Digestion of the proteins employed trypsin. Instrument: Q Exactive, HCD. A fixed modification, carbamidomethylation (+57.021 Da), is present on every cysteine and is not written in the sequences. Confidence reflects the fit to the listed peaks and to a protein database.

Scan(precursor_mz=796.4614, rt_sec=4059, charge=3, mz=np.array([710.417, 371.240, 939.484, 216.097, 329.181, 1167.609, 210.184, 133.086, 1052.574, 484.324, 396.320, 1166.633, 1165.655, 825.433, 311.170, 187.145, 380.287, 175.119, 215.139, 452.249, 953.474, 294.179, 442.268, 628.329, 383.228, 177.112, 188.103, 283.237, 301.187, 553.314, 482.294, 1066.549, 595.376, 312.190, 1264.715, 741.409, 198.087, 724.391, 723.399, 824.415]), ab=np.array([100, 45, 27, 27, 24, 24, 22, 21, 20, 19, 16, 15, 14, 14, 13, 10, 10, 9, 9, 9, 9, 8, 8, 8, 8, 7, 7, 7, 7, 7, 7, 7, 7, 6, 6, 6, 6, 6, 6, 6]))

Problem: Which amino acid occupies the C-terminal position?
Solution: The residue is arginine (R).

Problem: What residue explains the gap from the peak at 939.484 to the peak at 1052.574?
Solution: Observed 113.090, residue mass 113.084, matched to leucine or isoleucine (L/I).

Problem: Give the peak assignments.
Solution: y1 = 175.119 | y3 = 371.240 | y4 = 484.324 | y6 = 710.417 | y8 = 939.484 | y9 = 1052.574 | y10 = 1165.655 | y11 = 1264.715 | b2 = 216.097 | b3 = 329.181 | b4 = 442.268 | b6 = 628.329 | b7 = 741.409 | b2-18 = 198.087 | b3-18 = 311.170 | b7-18 = 723.399 | b7-17 = 724.391 | a2 = 188.103 | a3 = 301.187 | int TL-28 = 187.145 | int TL = 215.139 | int PLT-18 = 294.179 | int PLT = 312.190 | int PLTA = 383.228 | int PLTAV = 482.294

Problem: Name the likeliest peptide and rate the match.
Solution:
  NTLLGELPLTAVLLNDPEIPVR (99%)